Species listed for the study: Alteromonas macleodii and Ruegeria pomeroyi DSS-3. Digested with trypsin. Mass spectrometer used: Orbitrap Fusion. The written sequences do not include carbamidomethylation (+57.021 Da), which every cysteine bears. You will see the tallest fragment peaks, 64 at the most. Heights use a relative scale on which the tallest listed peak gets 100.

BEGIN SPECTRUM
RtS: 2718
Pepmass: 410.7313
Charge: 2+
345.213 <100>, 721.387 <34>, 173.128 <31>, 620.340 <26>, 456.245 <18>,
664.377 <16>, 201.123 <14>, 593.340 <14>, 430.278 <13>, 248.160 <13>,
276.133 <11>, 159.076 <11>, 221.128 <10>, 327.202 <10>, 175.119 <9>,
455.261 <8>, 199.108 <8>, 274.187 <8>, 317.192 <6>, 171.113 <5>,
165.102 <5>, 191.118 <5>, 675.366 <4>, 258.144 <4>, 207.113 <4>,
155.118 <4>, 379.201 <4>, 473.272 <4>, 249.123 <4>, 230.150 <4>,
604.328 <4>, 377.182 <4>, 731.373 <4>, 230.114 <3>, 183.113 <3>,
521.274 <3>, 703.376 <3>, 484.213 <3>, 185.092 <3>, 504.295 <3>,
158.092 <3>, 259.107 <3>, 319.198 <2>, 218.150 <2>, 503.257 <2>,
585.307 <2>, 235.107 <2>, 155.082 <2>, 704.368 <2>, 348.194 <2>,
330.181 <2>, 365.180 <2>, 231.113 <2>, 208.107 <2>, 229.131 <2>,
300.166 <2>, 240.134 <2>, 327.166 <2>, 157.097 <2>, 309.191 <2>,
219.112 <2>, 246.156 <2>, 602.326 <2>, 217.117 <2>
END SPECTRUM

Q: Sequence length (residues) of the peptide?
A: Number of residues: 7.

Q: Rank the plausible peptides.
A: VTFQPTK, 99%

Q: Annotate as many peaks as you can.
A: internal PT-CO 171.113; a2 173.128; b2-H2O 183.113; internal PT 199.108; b2 201.123; internal TF-CO 221.128; y2-H2O 230.150; internal TF-H2O 231.113; y2 248.160; internal TF 249.123; internal FQ 276.133; internal QPT 327.166; y3-H2O 327.202; b3-H2O 330.181; y3 345.213; b3 348.194; internal TFQ 377.182; y4-H2O 455.261; y4-NH3 456.245; y4 473.272; y5-H2O 602.326; y5 620.340; y6-H2O 703.376; y6 721.387

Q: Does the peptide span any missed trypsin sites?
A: Count: 0.